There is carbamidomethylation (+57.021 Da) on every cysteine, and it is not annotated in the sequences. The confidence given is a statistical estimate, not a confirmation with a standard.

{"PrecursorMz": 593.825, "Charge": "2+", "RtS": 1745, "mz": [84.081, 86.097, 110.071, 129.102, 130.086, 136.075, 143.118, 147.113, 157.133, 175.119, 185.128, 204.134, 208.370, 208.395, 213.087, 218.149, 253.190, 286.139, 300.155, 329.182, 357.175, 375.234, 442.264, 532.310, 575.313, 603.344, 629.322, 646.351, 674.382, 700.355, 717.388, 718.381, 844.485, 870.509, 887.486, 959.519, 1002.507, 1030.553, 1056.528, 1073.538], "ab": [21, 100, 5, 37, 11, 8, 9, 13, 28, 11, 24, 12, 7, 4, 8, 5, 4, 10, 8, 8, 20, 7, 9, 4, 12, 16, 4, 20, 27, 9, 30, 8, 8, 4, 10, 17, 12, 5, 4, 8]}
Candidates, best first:
1. IADGLAAAEK[Carbamyl]GK, probable
Mods: carbamylation on K10; Share of listed intensity explained: 69%; Precursor neutral mass: 1185.635 Da
Assignments: [(147.11, "y1"), (204.13, "y2"), (375.23, "y3"), (575.31, "y5"), (646.35, "y6"), (717.39, "y7"), (887.49, "y9"), (185.13, "b2"), (300.16, "b3"), (357.18, "b4"), (129.10, "y1-18"), (130.09, "y1-17"), (629.32, "y6-17"), (700.36, "y7-17"), (1056.53, "y11-17"), (157.13, "a2"), (329.18, "a4"), (286.14, "DGL internal"), (84.08, "K-17 immonium"), (86.10, "L/I immonium")]

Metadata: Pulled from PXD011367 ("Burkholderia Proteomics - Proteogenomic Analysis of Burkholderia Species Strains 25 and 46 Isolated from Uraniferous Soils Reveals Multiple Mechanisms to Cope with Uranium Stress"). Taxonomy: Burkholderia sp. H5.7(2011). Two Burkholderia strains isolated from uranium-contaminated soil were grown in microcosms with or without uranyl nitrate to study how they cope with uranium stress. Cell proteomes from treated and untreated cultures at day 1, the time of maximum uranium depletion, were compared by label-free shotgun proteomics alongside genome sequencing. The sample: strain: SRS-46; genome: SAMN08567954; material: cells; treatment: uranyl nitrate; dose: 1000 µM uranium; time: 1 day; medium: 4 M medium with 0.04% yeast extract. The peptides result from digestion with trypsin. Recorded on Q Exactive.